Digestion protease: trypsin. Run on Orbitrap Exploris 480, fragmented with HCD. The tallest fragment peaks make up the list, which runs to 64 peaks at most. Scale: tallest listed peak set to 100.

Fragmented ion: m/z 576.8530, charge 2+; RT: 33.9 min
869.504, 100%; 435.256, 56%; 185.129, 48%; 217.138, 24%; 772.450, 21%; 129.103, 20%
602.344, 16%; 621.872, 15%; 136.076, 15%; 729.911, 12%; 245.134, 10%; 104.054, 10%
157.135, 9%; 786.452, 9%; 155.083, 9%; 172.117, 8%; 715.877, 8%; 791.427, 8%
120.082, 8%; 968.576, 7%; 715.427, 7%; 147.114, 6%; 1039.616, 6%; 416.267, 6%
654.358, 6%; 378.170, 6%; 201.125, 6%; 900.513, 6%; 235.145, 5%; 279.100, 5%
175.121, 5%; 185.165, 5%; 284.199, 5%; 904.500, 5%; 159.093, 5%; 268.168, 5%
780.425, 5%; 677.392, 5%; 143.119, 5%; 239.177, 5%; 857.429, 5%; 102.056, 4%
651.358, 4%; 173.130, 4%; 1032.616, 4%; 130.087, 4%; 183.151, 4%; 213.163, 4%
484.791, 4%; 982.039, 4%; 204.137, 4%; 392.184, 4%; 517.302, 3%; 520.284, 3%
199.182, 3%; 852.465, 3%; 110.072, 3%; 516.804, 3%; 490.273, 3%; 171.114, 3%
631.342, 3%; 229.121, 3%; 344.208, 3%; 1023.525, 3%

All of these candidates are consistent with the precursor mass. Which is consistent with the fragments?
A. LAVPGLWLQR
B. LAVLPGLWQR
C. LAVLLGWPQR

Best fit: A
In terms of matched b and y ions, the counts are 12 for A, 9 for B and 8 for C.

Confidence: almost certain
Annotation: y1+ = 175.121, y3+ = 416.267, y4+ = 602.344, y5+ = 715.427, y6+ = 772.450, y7+ = 869.504, y7++ = 435.256, y8+ = 968.576, y8++ = 484.791, y9+ = 1039.616, b2+ = 185.129, b3+ = 284.199, y7-NH3+ = 852.465, a2+ = 157.135, int(AV-CO) = 143.119, int(PG) = 155.083, int(AV) = 171.114, int(AVP) = 268.168, imm W = 159.093